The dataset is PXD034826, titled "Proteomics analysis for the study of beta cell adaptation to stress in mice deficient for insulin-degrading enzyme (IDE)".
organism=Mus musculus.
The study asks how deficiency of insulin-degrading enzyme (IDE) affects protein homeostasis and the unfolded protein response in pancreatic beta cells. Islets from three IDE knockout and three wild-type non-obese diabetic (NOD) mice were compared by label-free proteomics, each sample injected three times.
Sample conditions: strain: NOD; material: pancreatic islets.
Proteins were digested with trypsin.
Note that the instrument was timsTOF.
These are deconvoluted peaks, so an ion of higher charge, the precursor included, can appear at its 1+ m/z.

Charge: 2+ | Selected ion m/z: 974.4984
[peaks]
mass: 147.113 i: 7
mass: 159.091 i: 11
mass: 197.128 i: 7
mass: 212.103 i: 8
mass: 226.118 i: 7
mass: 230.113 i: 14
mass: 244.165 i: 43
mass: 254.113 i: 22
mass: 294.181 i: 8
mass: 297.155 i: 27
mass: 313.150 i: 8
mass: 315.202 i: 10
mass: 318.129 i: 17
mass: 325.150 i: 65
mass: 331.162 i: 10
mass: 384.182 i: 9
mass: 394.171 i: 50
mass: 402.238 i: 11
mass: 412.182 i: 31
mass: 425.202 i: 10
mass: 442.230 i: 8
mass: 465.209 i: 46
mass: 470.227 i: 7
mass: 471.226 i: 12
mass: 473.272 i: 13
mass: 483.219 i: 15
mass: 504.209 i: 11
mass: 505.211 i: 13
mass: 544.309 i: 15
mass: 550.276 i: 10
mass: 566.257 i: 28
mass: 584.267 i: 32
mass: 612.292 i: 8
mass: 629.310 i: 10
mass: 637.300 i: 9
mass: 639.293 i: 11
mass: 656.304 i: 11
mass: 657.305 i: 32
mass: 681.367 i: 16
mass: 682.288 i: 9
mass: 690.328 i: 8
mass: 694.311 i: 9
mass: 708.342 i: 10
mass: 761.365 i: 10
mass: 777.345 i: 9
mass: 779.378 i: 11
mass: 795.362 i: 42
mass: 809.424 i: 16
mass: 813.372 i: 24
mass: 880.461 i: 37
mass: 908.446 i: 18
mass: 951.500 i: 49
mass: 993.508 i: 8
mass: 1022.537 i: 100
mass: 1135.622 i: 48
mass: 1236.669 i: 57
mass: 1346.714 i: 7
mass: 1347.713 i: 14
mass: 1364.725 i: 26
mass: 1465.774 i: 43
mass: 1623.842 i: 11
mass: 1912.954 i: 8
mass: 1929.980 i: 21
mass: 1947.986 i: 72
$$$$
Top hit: (-17.03)-QAAASATQTIAAAQHAASAPK (near certain)
PTMs: cyclisation to pyroglutamate on the N-terminus | Molecular formula: C82H134N26O29 | Mass error: +0.6 ppm | Matched intensity: 77% | Bond coverage: 18 of 20 | Protein: Talin-1 (Tln1, P26039) | Organism: Mus musculus | Order not fixed by the main ion series: Q1-A3
Explained peaks:
y11: 1022.537
precursor: 1947.986
b4: 325.150
y13: 1236.669
b5-H2O: 394.171
y10: 951.500
y12: 1135.622
b6-H2O: 465.209
y15: 1465.774
y2: 244.165
b9-H2O: 795.362
y9: 880.461
b7: 584.267
b5: 412.182
b7-H2O: 566.257
a4: 297.155
y14: 1364.725
b9: 813.372
b3: 254.113
b10-H2O: 908.446
y7: 681.367
y8: 809.424
y6: 544.309
b6: 483.219
internal TQ: 230.113
y5: 473.272
y17: 1623.842
y4: 402.238
internal TQT: 331.162
y3: 315.202
b8-H2O: 694.311
internal TQ-H2O: 212.103
internal TQT-H2O: 313.150
y14-H2O: 1346.714
a3: 226.118
y1: 147.113